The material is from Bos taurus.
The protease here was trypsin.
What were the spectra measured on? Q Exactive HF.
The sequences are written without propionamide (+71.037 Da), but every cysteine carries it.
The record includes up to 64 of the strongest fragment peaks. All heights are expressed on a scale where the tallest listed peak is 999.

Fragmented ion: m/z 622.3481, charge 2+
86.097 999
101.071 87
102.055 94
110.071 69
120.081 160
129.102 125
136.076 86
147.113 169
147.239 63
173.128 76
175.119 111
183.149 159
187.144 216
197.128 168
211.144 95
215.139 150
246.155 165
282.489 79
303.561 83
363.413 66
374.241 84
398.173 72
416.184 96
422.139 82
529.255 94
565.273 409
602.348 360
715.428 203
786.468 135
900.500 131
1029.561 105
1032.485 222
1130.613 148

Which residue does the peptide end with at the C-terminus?
K = lysine.

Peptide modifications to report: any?
No.

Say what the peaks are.
- 147.11: y1+ +K
- 374.24: y3+ +NL
- 602.35: y5+ +VE
- 715.43: y6+ +I
- 786.47: y7+ +A
- 900.50: y8+ +N
- 1029.56: y9+ +E
- 1130.61: y10+ +T
- 215.14: b2+ +IT
- 529.26: b5+ +ENA
- 129.10: y1-H2O+
- 197.13: b2-H2O+
- 187.14: a2+
- 86.10: imm L/I
- 102.06: imm E

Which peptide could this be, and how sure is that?
ITENAIVENLK
Posterior probability: 99%

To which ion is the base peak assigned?
m/z 86.097 is due to imm L/I, that is, the immonium ion of leucine or isoleucine.

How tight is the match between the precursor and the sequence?
-0.3 ppm, based on a calculated m/z of 622.3483.

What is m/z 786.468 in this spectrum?
Peak at m/z 786.468, assigned y7+: the last 7 residues (AIVENLK), charge 1+.

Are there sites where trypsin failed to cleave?
No.